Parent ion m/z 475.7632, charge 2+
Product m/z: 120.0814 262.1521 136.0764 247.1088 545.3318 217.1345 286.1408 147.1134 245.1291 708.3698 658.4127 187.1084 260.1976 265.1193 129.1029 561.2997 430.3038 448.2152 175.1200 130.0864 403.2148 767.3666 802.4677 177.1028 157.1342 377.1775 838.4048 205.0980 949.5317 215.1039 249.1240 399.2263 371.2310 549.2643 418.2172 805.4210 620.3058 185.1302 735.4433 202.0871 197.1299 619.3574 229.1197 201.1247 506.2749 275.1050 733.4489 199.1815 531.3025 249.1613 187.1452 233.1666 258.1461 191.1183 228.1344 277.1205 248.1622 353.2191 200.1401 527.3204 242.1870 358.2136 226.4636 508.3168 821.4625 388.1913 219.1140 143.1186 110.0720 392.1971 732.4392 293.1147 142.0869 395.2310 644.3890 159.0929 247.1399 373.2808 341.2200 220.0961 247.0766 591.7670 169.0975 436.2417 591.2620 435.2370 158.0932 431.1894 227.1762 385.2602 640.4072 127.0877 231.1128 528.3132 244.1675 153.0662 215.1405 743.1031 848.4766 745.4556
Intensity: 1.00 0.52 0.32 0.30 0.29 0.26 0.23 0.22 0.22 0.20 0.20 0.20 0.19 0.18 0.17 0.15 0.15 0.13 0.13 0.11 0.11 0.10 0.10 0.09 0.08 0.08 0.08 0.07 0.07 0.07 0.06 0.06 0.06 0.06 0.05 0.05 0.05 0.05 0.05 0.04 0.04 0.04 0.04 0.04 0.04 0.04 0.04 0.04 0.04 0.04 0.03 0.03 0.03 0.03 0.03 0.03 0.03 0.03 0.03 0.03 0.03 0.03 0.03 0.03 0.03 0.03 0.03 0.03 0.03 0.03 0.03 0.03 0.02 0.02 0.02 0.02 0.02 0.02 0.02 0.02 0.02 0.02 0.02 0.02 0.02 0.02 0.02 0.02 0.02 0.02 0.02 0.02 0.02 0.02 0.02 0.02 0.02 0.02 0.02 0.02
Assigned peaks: y1-H2O = 129.1029, y1-NH3 = 130.0864, immonium Y = 136.0764, y1 = 147.1134, y2-H2O = 242.1870, y2 = 260.1976, a2 = 265.1193, b2-H2O = 275.1050, internal LDG = 286.1408, b2 = 293.1147, y3 = 373.2808, b3-H2O = 388.1913, internal LDGL = 399.2263, y4 = 430.3038, y5-H2O = 527.3204, y5 = 545.3318, y6-H2O = 640.4072, y6 = 658.4127
First choice: EYLDGLLK
Estimated probability: 0.99
Mods: none
Molecular formula: C44H71N9O14
Theoretical neutral mass: 949.5120 Da
Precursor mass error: -0.2 ppm
Bond coverage: 6 of 7
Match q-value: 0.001
Neutral mass: 949.512 Da
Order not fixed by the main ion series: E1-Y2

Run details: Cleaved with trypsin. Fragmentation = HCD.